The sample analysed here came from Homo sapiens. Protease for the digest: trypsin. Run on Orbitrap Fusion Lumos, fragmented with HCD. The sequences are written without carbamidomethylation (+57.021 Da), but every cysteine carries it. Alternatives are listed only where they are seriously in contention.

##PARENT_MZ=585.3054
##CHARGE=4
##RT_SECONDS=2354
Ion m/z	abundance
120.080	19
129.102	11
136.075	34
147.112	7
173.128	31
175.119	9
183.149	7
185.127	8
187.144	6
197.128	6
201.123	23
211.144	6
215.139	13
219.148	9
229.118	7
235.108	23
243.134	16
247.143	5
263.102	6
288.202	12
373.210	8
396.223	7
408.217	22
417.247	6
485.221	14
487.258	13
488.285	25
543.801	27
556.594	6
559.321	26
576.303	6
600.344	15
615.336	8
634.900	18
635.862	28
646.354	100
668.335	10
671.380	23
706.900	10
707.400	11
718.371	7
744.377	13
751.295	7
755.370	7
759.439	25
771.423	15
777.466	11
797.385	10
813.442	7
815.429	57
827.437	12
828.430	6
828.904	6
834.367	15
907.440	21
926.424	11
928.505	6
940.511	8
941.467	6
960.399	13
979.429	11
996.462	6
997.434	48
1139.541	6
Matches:
1. K(+8.01)SESEVEEAAAIIAQR(+10.01)PDNPR(+10.01), probability 0.99
Molecular formula: C78[13C]18H160N20[15N]10O36; Precursor error: +0.3 ppm; Observed mass: 2337.192 Da; Order not shown by the fragments: K1-V6, A14-D18, N19-P20
What each peak is: 185.13 -> y1; 396.22 -> y3; 487.26 -> y8^2+; 543.80 -> y9^2+; 600.34 -> y10^2+; 635.86 -> y11^2+; 668.34 -> b6; 671.38 -> y12^2+; 706.90 -> y13^2+; 707.40 -> y13^2+ isotope; 771.42 -> y14^2+; 797.39 -> b7; 827.44 -> y15-NH3^2+; 926.42 -> b8; 1139.54 -> b11